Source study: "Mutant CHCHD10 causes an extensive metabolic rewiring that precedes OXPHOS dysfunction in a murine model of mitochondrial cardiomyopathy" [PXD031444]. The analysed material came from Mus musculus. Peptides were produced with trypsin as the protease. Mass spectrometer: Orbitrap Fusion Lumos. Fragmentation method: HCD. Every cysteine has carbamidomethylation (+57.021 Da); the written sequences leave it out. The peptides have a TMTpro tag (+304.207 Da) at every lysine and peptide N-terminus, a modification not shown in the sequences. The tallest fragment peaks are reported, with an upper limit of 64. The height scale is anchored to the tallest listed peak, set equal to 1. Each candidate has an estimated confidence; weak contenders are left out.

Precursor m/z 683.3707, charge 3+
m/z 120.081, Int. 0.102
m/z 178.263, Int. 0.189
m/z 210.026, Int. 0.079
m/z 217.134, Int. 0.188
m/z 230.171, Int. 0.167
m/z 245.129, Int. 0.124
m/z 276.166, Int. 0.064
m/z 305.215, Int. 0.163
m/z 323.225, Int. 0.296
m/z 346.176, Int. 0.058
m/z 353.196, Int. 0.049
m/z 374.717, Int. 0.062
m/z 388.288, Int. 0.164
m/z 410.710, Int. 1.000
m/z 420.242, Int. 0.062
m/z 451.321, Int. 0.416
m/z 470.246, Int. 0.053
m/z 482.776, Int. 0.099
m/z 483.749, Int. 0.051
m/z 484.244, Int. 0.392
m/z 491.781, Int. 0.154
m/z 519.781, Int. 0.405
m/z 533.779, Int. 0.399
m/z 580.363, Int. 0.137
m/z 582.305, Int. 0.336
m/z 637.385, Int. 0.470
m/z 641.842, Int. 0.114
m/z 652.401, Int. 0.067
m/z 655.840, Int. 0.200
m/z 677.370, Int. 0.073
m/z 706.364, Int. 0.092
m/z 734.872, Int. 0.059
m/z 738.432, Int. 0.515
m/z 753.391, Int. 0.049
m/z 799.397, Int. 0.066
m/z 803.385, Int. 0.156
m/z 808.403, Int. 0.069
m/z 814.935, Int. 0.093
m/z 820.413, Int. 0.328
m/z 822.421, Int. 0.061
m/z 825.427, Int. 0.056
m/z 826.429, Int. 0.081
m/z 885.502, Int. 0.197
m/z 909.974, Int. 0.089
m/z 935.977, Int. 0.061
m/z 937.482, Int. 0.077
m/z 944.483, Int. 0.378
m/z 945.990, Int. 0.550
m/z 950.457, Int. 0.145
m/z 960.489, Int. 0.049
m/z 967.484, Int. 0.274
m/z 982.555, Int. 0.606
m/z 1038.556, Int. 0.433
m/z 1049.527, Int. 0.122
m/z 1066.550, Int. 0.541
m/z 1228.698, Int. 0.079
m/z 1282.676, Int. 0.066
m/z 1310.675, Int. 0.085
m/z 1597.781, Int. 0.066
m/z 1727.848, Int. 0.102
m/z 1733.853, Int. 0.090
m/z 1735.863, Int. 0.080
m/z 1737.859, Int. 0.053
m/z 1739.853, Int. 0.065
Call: DREDFVPFTGEK (confidence 0.99)
Precursor mass error: +1.5 ppm | From protein: Tropomodulin-2 (Tmod2, Q9JKK7) | Order taken from the database: R2-E3
Peak assignments: 120.081 [Imm-F], 217.134 [internal PF-CO], 245.129 [internal PF], 305.215 [intact tag], 346.176 [internal PFT], 353.196 [b3++], 410.710 [b4++], 420.242 [b1], 451.321 [y1], 482.776 [y6-H2O++], 484.244 [b5++], 491.781 [y6++], 533.779 [b6++], 580.363 [y2], 582.305 [b7++], 637.385 [y3], 655.840 [b8++], 677.370 [precursor-H2O+++], 706.364 [b9++], 734.872 [b10++], 738.432 [y4], 799.397 [b11++], 803.385 [b4-NH3], 814.935 [y11++], 820.413 [b4], 885.502 [y5], 950.457 [b5-NH3], 967.484 [b5], 982.555 [y6], 1038.556 [a6], 1049.527 [b6-NH3], 1066.550 [b6], 1228.698 [y8], 1282.676 [a8], 1310.675 [b8], 1597.781 [b11]